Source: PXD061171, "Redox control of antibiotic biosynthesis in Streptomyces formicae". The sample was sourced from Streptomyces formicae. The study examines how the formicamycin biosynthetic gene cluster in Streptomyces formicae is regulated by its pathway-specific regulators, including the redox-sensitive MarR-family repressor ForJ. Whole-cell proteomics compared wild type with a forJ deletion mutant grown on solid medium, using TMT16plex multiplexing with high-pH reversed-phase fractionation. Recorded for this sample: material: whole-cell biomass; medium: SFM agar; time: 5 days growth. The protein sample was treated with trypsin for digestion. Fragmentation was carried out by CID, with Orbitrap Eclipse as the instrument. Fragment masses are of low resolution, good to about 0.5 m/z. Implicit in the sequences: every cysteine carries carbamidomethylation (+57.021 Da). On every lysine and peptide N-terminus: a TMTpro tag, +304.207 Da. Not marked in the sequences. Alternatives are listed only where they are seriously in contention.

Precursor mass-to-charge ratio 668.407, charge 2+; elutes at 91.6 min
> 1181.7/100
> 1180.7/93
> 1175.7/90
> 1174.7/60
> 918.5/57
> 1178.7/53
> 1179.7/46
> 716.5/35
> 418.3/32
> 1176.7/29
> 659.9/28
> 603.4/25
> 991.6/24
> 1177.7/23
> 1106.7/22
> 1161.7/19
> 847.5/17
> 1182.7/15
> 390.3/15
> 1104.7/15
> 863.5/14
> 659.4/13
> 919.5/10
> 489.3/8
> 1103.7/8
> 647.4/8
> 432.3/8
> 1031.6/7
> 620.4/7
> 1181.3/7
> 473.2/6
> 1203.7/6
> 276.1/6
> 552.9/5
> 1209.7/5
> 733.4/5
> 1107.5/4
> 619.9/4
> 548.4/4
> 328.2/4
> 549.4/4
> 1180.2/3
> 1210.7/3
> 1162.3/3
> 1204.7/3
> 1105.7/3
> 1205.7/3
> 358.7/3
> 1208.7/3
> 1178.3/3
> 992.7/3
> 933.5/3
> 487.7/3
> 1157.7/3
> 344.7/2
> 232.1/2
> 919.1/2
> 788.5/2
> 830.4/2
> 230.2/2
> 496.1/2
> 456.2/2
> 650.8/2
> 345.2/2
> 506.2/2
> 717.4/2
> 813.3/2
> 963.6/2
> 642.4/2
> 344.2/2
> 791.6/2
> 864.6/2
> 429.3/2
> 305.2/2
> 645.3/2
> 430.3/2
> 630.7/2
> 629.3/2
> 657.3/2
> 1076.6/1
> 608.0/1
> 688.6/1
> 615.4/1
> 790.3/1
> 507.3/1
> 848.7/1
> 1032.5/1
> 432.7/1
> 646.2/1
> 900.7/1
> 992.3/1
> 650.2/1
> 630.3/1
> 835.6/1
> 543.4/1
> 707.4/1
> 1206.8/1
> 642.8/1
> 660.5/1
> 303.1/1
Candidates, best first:
1. LANIFQLGR (confident, 99%)
Formula: C55[13C]7H103N15[15N]2O15
Theoretical neutral mass: 1334.7995 Da
Explained intensity: 29%
Cleavages seen: 8 of 8
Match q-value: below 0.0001
Organism: Streptomyces formicae
Measured neutral mass: 1334.799 Da
Order not shown by the fragments: none
Fragment annotation:
232.1,y2
328.2,y3-17
390.3,a1
418.3,b1
473.2,y4
489.3,b2
603.4,b3
620.4,y5
659.4,parent-18^2
716.5,b4
717.4,b4 iso1
733.4,y6
830.4,y7-17
847.5,y7
848.7,y7 iso1
863.5,b5
864.6,b5 iso1
918.5,y8
991.6,b6
1104.7,b7
1105.7,b7 iso1
1161.7,b8